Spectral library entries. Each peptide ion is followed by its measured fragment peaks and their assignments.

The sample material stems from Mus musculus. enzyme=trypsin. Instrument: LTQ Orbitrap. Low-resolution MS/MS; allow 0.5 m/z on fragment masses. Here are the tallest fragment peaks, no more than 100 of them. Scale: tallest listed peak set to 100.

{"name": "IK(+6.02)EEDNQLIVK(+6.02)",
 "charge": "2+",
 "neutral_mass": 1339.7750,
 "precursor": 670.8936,
 "data": [[203.21,2],[248.29,6,"b(2)"],[252.31,5,"y(2)"],[359.27,1],[365.37,3,"y(3)"],[377.43,5,"b(3)"],[421.02,3],[469.19,1],[471.77,1],[478.44,3],[488.57,3],[506.26,2,"b(4)"],[508.31,1],[526.39,1],[527.82,1],[531.38,1],[536.46,2],[585.89,1],[598.35,5],[603.53,4],[605.66,4],[606.63,2],[612.81,1],[614.35,42,"y(10)++"],[617.07,5],[617.94,2],[619.22,3],[620.47,8],[621.37,38,"b(5)"],[622.43,1,"b(5) iso1"],[625.55,2],[634.40,2],[646.42,1],[649.59,1],[652.24,1],[653.32,5],[660.79,2],[661.89,21,"parent-H2O++"],[662.62,5],[703.50,2],[718.47,2],[719.80,8],[720.47,48,"y(6)"],[721.45,2,"y(6) iso1"],[735.48,1],[834.67,2],[835.51,10,"y(7)"],[863.50,3,"b(7)"],[869.40,1],[946.36,2],[958.49,1],[959.46,2],[964.52,24,"y(8)"],[965.60,1,"y(8) iso1"],[976.52,8,"b(8)"],[1054.45,1],[1058.50,1],[1071.69,2,"b(9)-H2O"],[1072.59,3,"b(9)-NH3"],[1075.48,12,"y(9)-H2O"],[1076.38,2,"y(9)-H2O iso1"],[1088.16,1],[1089.49,23,"b(9)"],[1090.43,3,"b(9) iso1"],[1091.93,2],[1093.47,100,"y(9)"],[1094.58,4,"y(9) iso1"],[1170.59,2],[1171.52,1],[1187.89,5],[1188.56,16,"b(10)"],[1206.69,1]]}
Probability: 99%

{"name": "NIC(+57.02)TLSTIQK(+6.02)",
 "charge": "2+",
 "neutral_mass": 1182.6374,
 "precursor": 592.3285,
 "data": [[200.18,6,"a(2)"],[226.22,3],[228.19,9,"b(2)"],[243.13,3],[375.59,3],[388.02,9,"b(3)"],[401.51,4],[418.23,3],[439.36,4],[457.14,3],[469.76,5],[470.75,6],[471.46,5],[476.30,3],[478.65,11,"y(8)++"],[480.99,5],[482.42,3],[487.87,3],[489.20,3,"b(4)"],[492.82,4],[494.63,5],[495.33,8,"y(4)"],[498.23,3],[501.53,6],[504.46,4],[513.92,5],[515.48,3],[518.59,3],[519.73,14],[520.40,10],[526.59,3],[528.05,8],[531.28,3],[535.21,9,"y(9)++"],[537.85,11],[538.61,3],[541.92,3],[542.98,3],[544.15,9],[546.15,8],[547.10,18],[548.21,10],[549.38,10],[554.52,5],[555.86,59],[556.79,3],[557.75,4],[559.73,5],[561.10,3],[561.74,12],[562.53,11],[565.10,3],[566.20,3],[567.27,15],[568.25,21],[569.52,7],[570.64,12],[571.70,9],[572.40,6],[573.60,13],[574.35,45],[575.49,6],[577.03,18],[577.80,17],[578.86,4],[579.83,11],[580.80,8],[581.57,9],[582.30,34,"y(5)"],[583.18,100,"parent-H2O++"],[583.82,24],[621.07,3],[626.86,4],[628.09,3],[637.99,3],[639.51,3],[642.42,5],[643.22,3],[649.19,7],[661.39,5],[689.11,6],[692.84,4],[695.23,11,"y(6)"],[697.64,3],[751.98,3],[773.79,14],[795.51,7],[796.39,10,"y(7)"],[838.62,4],[885.31,4,"b(8)-H2O"],[886.55,3],[903.26,6],[906.37,3],[932.96,3],[940.00,17],[940.86,3],[941.51,3],[955.97,20],[956.58,42,"y(8)"],[1031.32,3]]}
Probability: 99%

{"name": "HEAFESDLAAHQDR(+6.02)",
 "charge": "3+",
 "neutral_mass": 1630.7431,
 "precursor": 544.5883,
 "data": [[176.17,3],[181.18,7,"y(1)"],[221.08,4],[239.21,2],[249.11,13,"b(2)-H2O"],[250.05,2],[263.73,2],[267.11,19,"b(2)"],[268.17,2],[278.58,2],[281.38,16,"y(4)++"],[296.17,4,"y(2)"],[302.25,2],[307.90,2],[316.84,15,"y(5)++"],[320.24,8],[334.79,1],[338.28,3,"b(3)"],[352.26,9,"y(6)++"],[393.19,2],[399.70,2],[400.36,3],[405.55,1],[406.49,5],[407.45,2],[408.86,57,"y(7)++ or b(7)++"],[424.30,21,"y(3)"],[425.45,2,"y(3) iso1"],[465.34,8,"b(8)++"],[466.60,2],[485.25,5,"b(4)"],[486.49,2],[491.65,2],[500.96,11,"b(9)++ or y(9)-H2O++"],[507.64,1],[509.87,12,"y(9)++"],[510.55,1],[522.84,2],[526.72,3],[531.76,3],[532.91,15],[534.59,3],[535.27,2],[536.09,3],[537.72,2],[555.38,1],[556.40,2],[560.61,5],[561.34,40,"y(4)"],[562.38,6,"y(4) iso1"],[565.55,4],[574.61,7],[605.02,6],[614.24,9,"b(5)"],[615.42,3,"b(5) iso1"],[627.39,2],[631.81,4],[632.44,39,"y(5)"],[633.43,8,"y(5) iso1"],[636.36,2],[647.86,17,"y(11)++"],[648.52,5],[669.18,6],[672.89,1],[674.27,5],[674.90,6],[681.18,4],[682.03,4],[683.51,100,"y(12)++"],[698.61,1],[701.32,2,"b(6)"],[703.31,28,"y(6)"],[704.42,6,"y(6) iso1"],[708.78,2],[717.56,6],[726.57,35,"b(13)++"],[727.86,4],[730.05,2],[735.50,2],[739.09,20],[746.47,5],[748.05,52,"y(13)++"],[798.35,4],[799.43,2],[816.30,54,"b(7)"],[817.36,18,"b(7) iso1"],[818.37,2],[819.47,2],[929.40,12,"b(8)"],[930.29,4,"b(8) iso1"],[931.41,3],[932.53,2],[942.29,2],[1000.48,7],[1001.46,3],[1018.59,4,"y(9)"],[1071.30,11],[1072.45,4],[1185.47,2],[1186.67,1]]}
Probability: 99%

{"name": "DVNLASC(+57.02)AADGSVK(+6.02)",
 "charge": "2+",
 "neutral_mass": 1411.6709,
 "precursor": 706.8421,
 "data": [[252.30,1],[304.27,2],[310.79,2],[311.46,2],[329.04,6,"b(3)"],[339.36,2],[351.01,2],[362.18,2],[379.14,5],[395.58,1],[396.44,6,"y(4)"],[397.23,2],[414.37,4,"a(4)"],[427.03,2],[436.06,2],[441.41,2],[442.25,5,"b(4)"],[456.36,2],[458.28,1],[463.15,2],[467.40,1],[468.35,8],[474.28,4],[477.36,1],[484.40,1],[485.32,3,"a(5)"],[486.27,4,"y(10)++"],[491.43,100],[492.48,19],[495.27,2],[496.35,4,"b(5)-NH3"],[504.35,3],[511.45,12,"y(5)"],[513.32,12,"b(5)"],[527.69,2],[529.24,1],[533.27,2],[541.36,2],[546.97,2],[548.41,8],[549.41,4],[557.20,2],[559.29,6],[560.51,2],[574.15,2],[581.46,1],[582.45,9,"y(6)"],[583.48,2],[584.82,2],[590.94,4],[599.88,19,"y(12)++"],[601.17,1],[606.23,4],[633.55,1],[640.68,1],[642.58,1],[645.17,2],[646.38,4],[647.39,2],[648.81,2],[653.38,5,"y(7)"],[661.39,2],[663.35,93],[664.41,30],[671.39,3],[676.09,2],[684.91,5],[685.77,2],[688.49,23],[689.35,85],[690.46,23],[697.32,14],[698.01,32,"parent-H2O++"],[760.36,1],[812.81,2],[813.47,11,"y(8)"],[814.46,4],[824.02,2],[831.24,3],[882.48,3,"y(9)-H2O"],[884.46,2,"b(9)-H2O"],[885.48,2,"b(9)-NH3"],[899.95,6],[900.60,33,"y(9)"],[902.34,6,"b(9)"],[935.34,2],[953.55,4,"y(10)-H2O"],[970.15,2],[971.47,30,"y(10)"],[982.58,2],[1017.47,6,"b(10)"],[1039.37,2],[1066.53,2],[1074.10,4],[1074.74,1],[1084.68,4,"y(11)"],[1161.57,3,"b(12)"],[1198.71,3,"y(12)"],[1242.04,4],[1260.57,1]]}
Probability: 99%

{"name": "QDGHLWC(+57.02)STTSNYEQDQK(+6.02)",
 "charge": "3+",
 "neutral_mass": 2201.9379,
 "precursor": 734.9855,
 "data": [[281.24,3,"y(2)"],[360.15,4],[378.22,6],[379.14,6],[380.16,3],[396.24,5,"y(3)"],[507.39,3],[509.42,4],[523.30,5],[524.30,9,"y(4)"],[525.34,6],[534.28,5],[535.30,3],[543.40,3],[551.14,3,"b(5)"],[552.37,3],[553.23,7],[567.11,6],[576.03,12],[577.01,3],[584.62,10,"b(10)-H2O++"],[585.51,3],[593.86,5],[609.68,4],[610.34,4,"y(10)++"],[619.24,8],[620.16,3],[628.40,19,"b(11)-H2O++"],[635.41,4],[637.17,4],[653.19,22,"y(5)"],[654.20,7,"y(5) iso1"],[662.45,4],[663.52,4],[673.39,3],[676.41,9],[680.40,4],[681.32,4],[685.41,10,"b(12)-H2O++"],[689.48,23],[690.45,10],[691.41,13],[692.40,11],[693.60,4],[694.22,7],[694.83,8],[698.23,9],[699.13,12],[703.44,4],[705.52,3],[707.52,4],[708.59,8],[709.33,9,"a(6)"],[710.28,11],[711.42,14],[712.10,4],[714.45,5],[716.27,11],[717.29,93],[718.36,9],[719.41,4],[721.61,15],[722.54,9],[723.23,100],[724.11,5],[725.42,19],[726.37,4],[758.22,22],[759.39,18],[760.35,4],[764.19,3],[767.19,17],[767.91,3],[774.47,5],[775.92,10,"b(13)++"],[816.38,11,"y(6)"],[817.53,4,"y(6) iso1"],[826.77,4,"y(13)++"],[831.54,7],[840.32,8,"b(14)++"],[841.01,4],[845.47,3],[895.65,7],[896.43,3],[904.19,6],[904.92,7],[930.47,8,"y(7)"],[931.52,3,"y(7) iso1"],[944.38,8],[945.41,10],[946.39,4],[953.15,7],[961.90,8,"b(16)++"],[1017.33,22,"y(8)"],[1018.27,7,"y(8) iso1"],[1026.09,17,"b(17)++"],[1026.96,3],[1108.26,5],[1118.39,6,"y(9)"],[1236.47,3]]}
Probability: 99%